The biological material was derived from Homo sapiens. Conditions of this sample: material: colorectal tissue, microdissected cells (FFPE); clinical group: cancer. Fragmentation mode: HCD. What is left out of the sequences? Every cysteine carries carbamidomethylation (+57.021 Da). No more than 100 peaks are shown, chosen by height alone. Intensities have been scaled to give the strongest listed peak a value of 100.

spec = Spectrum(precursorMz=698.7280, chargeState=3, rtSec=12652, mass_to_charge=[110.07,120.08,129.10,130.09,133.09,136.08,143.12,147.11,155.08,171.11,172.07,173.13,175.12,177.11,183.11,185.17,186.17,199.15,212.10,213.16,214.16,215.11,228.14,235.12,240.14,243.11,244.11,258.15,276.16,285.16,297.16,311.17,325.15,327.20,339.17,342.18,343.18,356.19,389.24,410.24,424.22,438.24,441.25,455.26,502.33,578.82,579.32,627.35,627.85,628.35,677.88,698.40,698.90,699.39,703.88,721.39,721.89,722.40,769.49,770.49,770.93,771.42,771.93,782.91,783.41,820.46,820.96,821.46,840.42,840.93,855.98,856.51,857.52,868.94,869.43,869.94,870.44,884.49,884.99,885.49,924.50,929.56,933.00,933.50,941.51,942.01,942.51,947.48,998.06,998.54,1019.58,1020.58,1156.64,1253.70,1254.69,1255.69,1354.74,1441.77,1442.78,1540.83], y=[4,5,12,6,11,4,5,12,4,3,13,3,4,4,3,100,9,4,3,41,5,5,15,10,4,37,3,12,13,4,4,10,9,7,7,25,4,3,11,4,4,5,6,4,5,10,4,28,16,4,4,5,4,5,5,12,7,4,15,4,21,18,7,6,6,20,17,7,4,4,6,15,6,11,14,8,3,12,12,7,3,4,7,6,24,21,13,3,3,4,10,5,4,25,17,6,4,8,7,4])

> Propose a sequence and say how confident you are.
VLNGAVVSTPHYSPGLLIEK
Confidence: confident, 99%
Could also be: none close

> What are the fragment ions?
110.07	imm H
129.10	y1-18
130.09	y1-17
136.08	imm Y
143.12	internal AV-28
147.11	y1
155.08	internal PG
171.11	internal AV
172.07	internal NG
185.17	a2
186.17	a2 M+1
199.15	internal VV
213.16	b2
214.16	b2 M+1
228.14	internal LN
235.12	internal PH
243.11	internal NGA
244.11	internal NGA M+1
258.15	y2-18
276.16	y2
285.16	internal LNG
327.20	b3
342.18	internal NGAV
343.18	internal NGAV M+1
356.19	internal LNGA
389.24	y3
438.24	b5-17
455.26	b5
502.33	y4
578.82	y10^2
579.32	y10^2 M+1
627.35	y11^2
627.85	y11^2 M+1
628.35	y11^2 M+2
677.88	y12^2
721.39	y13^2
721.89	y13^2 M+1
722.40	y13^2 M+2
769.49	y7
770.49	y7 M+1
770.93	y14^2
771.42	y14^2 M+1
771.93	y14^2 M+2
820.46	y15^2
820.96	y15^2 M+1
821.46	y15^2 M+2
855.98	y16^2
856.51	y8
857.52	y8 M+1
884.49	y17^2
884.99	y17^2 M+1
885.49	y17^2 M+2
933.00	y18-17^2
933.50	y18-17^2 M+1
941.51	y18^2
942.01	y18^2 M+1
942.51	y18^2 M+2
998.06	y19^2
1019.58	y9
1020.58	y9 M+1
1156.64	y10
1253.70	y11
1254.69	y11 M+1
1255.69	y11 M+2
1354.74	y12
1441.77	y13
1442.78	y13 M+1
1540.83	y14

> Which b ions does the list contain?
b2, b3 and b5.

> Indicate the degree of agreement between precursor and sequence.
Against the calculated m/z of 698.7246, the error is +4.8 ppm.

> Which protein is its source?
Mucin-2 (MUC2, Q02817), residues 111 to 130.

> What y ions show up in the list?
y1, y2, y3, y4, y7, y8, y9, y10, y11, y12, y13, y14, y15, y16, y17, y18 and y19.